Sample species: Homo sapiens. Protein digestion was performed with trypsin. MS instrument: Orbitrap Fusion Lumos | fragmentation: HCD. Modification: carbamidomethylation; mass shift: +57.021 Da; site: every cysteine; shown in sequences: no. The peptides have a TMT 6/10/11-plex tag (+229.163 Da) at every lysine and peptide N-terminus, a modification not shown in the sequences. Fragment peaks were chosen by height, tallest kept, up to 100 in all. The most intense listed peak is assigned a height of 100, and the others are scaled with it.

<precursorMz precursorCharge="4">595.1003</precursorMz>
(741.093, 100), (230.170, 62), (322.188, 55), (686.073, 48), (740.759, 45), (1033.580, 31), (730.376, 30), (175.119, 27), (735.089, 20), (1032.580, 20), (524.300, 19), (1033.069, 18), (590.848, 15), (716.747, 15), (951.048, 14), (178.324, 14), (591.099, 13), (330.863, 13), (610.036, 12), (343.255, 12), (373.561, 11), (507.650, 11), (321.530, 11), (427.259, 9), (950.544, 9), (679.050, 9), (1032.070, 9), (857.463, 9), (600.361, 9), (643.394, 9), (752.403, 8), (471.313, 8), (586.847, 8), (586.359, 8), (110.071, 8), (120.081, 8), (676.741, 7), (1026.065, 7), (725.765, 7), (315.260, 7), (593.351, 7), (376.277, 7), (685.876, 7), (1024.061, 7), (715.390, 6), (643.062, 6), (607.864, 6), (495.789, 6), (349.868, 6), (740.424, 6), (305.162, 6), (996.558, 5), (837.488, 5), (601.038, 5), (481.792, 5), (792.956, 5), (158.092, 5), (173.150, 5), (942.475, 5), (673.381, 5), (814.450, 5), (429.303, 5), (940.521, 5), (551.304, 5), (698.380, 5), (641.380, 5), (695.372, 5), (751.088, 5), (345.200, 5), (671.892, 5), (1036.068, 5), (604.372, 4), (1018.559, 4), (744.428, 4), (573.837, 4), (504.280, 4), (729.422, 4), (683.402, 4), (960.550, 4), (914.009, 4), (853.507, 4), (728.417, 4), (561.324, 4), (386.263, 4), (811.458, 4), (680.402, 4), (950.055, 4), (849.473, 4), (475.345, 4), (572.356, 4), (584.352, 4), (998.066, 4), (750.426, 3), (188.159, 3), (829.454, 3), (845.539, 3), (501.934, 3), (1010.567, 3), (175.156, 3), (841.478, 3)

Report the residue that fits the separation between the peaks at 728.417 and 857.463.
gap=129.046; residue=glutamate (E); residue mass=129.043

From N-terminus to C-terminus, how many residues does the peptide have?
Residues: 13.

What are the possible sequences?
LQEQEKQQKVEFR
Chance of being right: 99%

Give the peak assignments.
ion	m/z
immonium F	120.081
y_1-NH3	158.092
y_1	175.119
tag ion	230.170
y_2-NH3	305.162
a_1	315.260
y_2	322.188
b_1	343.255
b_2	471.313
y_8^3+	507.650
a_3	572.356
y_7-NH3^2+	573.837
precursor-NH3^4+	590.848
precursor-NH3^4+ 13C	591.099
y_10^3+	593.351
b_3	600.361
b_6^2+	607.864
b_9^3+	610.036
b_10^3+	643.062
b_10^3+ 13C	643.394
b_7^2+	671.892
y_12^3+	679.050
b_11^3+	686.073
b_4	728.417
b_12^3+	735.089
b_5	857.463

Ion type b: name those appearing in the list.
b1, b2, b3, b4, b5, b6, b7, b9, b10, b11 and b12.

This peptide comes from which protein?
Sperm-associated antigen 7 (SPAG7, O75391), residues 37 to 49.

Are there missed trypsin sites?
Yes, 2: after K6 and K9.

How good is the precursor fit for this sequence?
The theoretical value, m/z 595.1006, yields a relative error of -0.5 ppm.